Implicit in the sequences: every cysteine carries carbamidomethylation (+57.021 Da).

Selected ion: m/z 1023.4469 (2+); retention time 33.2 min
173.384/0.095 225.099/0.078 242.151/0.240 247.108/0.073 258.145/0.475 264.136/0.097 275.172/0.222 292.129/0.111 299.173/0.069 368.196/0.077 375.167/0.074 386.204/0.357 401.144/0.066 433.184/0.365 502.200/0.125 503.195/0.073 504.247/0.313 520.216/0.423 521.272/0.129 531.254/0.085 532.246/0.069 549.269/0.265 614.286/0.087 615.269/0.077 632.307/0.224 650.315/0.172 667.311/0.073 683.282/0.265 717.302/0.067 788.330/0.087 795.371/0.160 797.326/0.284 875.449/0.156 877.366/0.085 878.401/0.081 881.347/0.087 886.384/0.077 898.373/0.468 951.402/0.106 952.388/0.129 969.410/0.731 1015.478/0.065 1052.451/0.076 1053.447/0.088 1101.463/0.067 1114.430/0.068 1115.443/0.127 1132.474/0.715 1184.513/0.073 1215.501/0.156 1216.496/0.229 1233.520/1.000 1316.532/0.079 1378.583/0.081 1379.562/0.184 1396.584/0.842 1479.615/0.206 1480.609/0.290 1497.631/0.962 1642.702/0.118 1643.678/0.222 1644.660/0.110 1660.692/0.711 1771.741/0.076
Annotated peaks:
ion	m/z
y3+ +HNY	433.18
y4+ +S	520.22
y5+ +Y	683.28
y6+ +N	797.33
y7+ +T	898.37
y8+ +A	969.41
y9+ +Y	1132.47
y10+ +T	1233.52
y11+ +Y	1396.58
y12+ +T	1497.63
y13+ +Y	1660.69
b3+ +SGL	258.15
b4+ +Q	386.20
b5+ +Y	549.27
b6+ +T	650.32
y7-NH3+	881.35
y8-NH3+	952.39
y9-NH3+	1115.44
y10-H2O+	1215.50
y10-NH3+	1216.50
y11-H2O+	1378.58
y11-NH3+	1379.56
y12-H2O+	1479.62
y12-NH3+	1480.61
y13-NH3+	1643.68
y14-NH3+	1771.74
b4-H2O+	368.20
b5-H2O+	531.25
b5-NH3+	532.25
b6-H2O+	632.31
b7-H2O+	795.37
a5+	521.27
SH internal	225.10
LQ internal	242.15
QY-CO internal	264.14
QY internal	292.13
GLQ internal	299.17
ID: SGLQYTYTYATNYSHNY - 0.99
Mods: none; Molecular formula: C93H124N22O31; Backbone bonds with an ion: 12 of 16; Protein match: Leucine-specific-binding protein (livK, A0A0D8FQH3); Residues: 289-305; Observed mass: 2044.879 Da; Termini: one end was not made by the enzyme; Order not fixed by the main ion series: S1-L3, H15-Y17

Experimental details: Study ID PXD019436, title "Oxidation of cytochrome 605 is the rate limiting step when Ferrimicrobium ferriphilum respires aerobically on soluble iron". The sample under study is from Ferrimicrobium acidiphilum DSM 19497. Recorded for this sample: strain: DSM 19497; material: cells. Proteolysis was carried out with trypsin. Measured on Orbitrap Fusion (HCD).